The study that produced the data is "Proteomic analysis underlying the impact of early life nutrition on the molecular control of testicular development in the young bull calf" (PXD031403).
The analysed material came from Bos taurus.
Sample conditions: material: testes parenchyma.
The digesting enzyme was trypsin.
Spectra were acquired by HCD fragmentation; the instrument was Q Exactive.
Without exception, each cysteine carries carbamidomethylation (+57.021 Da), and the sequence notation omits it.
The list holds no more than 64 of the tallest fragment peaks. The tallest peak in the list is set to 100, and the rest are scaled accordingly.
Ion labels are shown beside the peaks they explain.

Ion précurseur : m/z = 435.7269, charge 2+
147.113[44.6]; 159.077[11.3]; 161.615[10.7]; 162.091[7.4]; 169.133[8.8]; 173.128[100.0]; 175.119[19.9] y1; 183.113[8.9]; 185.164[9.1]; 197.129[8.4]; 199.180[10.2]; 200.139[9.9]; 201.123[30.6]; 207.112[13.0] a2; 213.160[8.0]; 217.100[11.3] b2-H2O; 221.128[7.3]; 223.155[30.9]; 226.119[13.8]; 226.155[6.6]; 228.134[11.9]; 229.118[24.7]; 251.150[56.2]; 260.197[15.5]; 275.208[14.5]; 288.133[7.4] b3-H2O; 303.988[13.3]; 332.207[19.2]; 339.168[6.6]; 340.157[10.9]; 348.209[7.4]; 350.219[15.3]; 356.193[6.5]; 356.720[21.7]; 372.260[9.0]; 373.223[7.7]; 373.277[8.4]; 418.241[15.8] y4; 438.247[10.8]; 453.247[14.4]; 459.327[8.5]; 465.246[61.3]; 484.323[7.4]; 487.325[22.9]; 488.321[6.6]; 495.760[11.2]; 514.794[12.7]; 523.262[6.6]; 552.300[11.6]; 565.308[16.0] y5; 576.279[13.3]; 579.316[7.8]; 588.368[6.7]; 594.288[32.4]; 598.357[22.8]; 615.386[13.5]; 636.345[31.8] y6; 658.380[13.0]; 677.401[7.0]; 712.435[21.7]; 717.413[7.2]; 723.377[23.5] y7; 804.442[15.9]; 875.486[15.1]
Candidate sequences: {"FSAFSVGR": "fairly high, 90%"}
Mods: none; Formula: C40H59N11O11; Theoretical neutral mass: 869.4396 Da; Mass error: -0.3 ppm; Bonds covered: 5 of 7; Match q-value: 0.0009; Protein: C1QTNF6 protein (C1QTNF6, A7E2Z1); Residues: 131-138; Protein's organism: Bos taurus; Measured neutral mass: 869.439 Da
Likely also present: SLLDASEEAIKK (3+), giving y1 at 147.113, b2 at 201.123, y2 at 275.208, y4 at 459.327, y5 at 588.368, y6 at 717.413, y7 at 804.442, y8 at 875.486